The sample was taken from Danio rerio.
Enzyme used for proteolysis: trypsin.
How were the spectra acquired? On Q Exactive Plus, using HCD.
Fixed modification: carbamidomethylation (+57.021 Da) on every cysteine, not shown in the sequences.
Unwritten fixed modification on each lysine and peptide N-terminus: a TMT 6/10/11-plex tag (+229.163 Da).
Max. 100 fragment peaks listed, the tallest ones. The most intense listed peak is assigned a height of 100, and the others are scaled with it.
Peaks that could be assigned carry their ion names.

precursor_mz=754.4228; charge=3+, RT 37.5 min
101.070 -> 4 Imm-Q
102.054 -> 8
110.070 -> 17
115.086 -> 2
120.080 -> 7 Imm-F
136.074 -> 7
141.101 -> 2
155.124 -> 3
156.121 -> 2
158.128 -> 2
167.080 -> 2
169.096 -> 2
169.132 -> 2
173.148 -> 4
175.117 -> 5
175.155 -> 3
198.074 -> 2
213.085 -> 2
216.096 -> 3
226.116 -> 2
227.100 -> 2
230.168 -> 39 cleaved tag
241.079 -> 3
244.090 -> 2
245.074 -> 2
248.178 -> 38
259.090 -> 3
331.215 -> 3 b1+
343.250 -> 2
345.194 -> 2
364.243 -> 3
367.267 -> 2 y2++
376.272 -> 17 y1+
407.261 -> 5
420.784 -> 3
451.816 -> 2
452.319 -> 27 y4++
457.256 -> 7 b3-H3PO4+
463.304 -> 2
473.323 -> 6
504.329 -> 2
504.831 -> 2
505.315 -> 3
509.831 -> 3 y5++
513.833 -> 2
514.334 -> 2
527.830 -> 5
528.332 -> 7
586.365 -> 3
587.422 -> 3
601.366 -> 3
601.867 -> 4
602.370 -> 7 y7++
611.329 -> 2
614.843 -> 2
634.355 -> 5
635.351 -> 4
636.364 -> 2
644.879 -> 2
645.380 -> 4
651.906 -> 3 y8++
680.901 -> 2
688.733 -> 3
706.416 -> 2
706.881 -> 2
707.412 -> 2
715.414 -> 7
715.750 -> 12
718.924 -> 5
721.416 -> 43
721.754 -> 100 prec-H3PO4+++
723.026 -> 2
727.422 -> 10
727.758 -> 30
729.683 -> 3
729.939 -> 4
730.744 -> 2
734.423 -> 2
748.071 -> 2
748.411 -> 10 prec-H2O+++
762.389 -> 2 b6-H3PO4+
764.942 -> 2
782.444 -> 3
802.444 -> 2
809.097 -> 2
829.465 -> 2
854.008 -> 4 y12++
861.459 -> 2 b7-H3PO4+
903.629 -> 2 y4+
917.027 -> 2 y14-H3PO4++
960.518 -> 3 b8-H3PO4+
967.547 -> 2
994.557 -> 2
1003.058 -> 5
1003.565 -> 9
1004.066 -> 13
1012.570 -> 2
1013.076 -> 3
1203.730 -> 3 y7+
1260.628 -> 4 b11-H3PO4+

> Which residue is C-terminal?
Lysine, written K.

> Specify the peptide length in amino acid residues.
A total of 15 residues.

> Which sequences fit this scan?
TGS(ph)FTGVVGQDGLKK
Chance of being right: 0.90
Could also be: TGSFT(ph)GVVGQDGLKK (confidence 0.10)